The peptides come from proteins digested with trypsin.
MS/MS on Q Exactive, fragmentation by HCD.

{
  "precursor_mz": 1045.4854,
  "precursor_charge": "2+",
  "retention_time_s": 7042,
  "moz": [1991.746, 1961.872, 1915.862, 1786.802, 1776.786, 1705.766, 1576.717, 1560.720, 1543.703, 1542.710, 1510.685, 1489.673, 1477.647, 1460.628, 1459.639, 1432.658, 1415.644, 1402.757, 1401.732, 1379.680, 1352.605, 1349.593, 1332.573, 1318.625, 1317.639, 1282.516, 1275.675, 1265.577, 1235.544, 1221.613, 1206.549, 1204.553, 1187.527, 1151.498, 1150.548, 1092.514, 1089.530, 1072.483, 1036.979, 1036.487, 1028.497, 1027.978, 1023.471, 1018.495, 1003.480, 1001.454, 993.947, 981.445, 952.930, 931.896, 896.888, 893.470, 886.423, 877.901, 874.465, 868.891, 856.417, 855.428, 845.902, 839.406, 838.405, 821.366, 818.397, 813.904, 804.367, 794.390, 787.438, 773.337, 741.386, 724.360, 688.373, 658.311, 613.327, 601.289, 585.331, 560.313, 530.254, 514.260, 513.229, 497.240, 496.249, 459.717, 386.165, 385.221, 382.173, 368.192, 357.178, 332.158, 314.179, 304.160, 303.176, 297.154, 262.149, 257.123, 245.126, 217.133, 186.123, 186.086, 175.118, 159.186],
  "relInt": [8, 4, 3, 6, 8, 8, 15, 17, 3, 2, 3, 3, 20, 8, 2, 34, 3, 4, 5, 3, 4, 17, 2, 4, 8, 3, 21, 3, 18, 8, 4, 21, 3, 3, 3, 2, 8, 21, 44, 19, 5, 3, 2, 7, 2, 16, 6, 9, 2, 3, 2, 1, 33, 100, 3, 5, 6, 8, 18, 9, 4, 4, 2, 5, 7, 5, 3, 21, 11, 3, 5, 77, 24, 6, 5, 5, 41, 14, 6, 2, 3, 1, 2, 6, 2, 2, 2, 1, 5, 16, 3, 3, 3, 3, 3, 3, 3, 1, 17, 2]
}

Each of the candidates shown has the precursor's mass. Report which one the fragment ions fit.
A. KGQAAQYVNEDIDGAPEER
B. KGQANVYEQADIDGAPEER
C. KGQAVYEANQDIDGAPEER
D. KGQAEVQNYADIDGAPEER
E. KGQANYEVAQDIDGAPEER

KGQAEVQNYADIDGAPEER (D).

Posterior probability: 90%
Annotation:
175.12 y1
186.09 internal GQ
186.12 b2
257.12 internal GQA
297.15 b3-17
304.16 y2
314.18 b3
357.18 internal EVQ
368.19 b4-17
385.22 b4
386.17 internal GQAE
496.25 b5-18
497.24 b5-17
513.23 y4-17
514.26 b5
530.25 y4
585.33 a6
601.29 y5
613.33 b6
658.31 y6
724.36 b7-17
741.39 b7
773.34 y7
838.41 b8-17
855.43 b8
886.42 y8
952.93 y17^2
981.45 y18^2
1001.45 y9
1018.50 b9
1036.49 p-18^2
1036.98 p-17^2
1072.48 y10
1089.53 b10
1187.53 b11-17
1204.55 b11
1235.54 y11
1317.64 b12
1332.57 y12-17
1349.59 y12
1415.64 b13-17
1432.66 b13
1459.64 y13-18
1460.63 y13-17
1477.65 y13
1489.67 b14
1542.71 b15-18
1543.70 b15-17
1560.72 b15
1576.72 y14
1705.77 y15
1776.79 y16
1786.80 b17
1915.86 b18
1961.87 y18